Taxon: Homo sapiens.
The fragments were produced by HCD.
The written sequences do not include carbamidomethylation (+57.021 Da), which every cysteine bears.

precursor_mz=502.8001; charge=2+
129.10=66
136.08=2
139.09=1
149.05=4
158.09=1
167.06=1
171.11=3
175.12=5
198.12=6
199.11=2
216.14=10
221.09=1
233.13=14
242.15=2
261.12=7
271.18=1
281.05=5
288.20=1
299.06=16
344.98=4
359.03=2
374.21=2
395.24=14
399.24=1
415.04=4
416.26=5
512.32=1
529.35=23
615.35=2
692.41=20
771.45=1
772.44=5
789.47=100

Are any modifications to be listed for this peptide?
Modifications to report: none.

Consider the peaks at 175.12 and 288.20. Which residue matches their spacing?
Observed 113.08, residue mass 113.08, matched to leucine or isoleucine (L/I).

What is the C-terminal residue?
Arginine [R].

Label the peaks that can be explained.
175.12 [y1 +R] | 288.20 [y2 +L] | 416.26 [y3 +Q] | 529.35 [y4 +L] | 692.41 [y5 +Y] | 789.47 [y6 +P] | 395.24 [y6^2+] | 216.14 [b2 +SK] | 158.09 [y1-NH3] | 271.18 [y2-NH3] | 399.24 [y3-NH3] | 512.32 [y4-NH3] | 772.44 [y6-NH3] | 198.12 [b2-H2O] | 199.11 [b2-NH3] | 233.13 [PY-CO internal] | 242.15 [LQ internal] | 261.12 [PY internal] | 374.21 [PYL internal] | 615.35 [PYLQL internal] | 136.08 [imm Y]

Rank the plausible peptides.
SKPYLQLR
Certainty: very high
Next best: nothing close

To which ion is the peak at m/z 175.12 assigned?
Assignment for m/z 175.12: y1, i.e. the last residue (R), charge 1+.

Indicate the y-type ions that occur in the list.
y1, y2, y3, y4, y5 and y6.

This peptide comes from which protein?
TBC1 domain family member 25 (TBC1D25, Q3MII6), residues 114 to 121.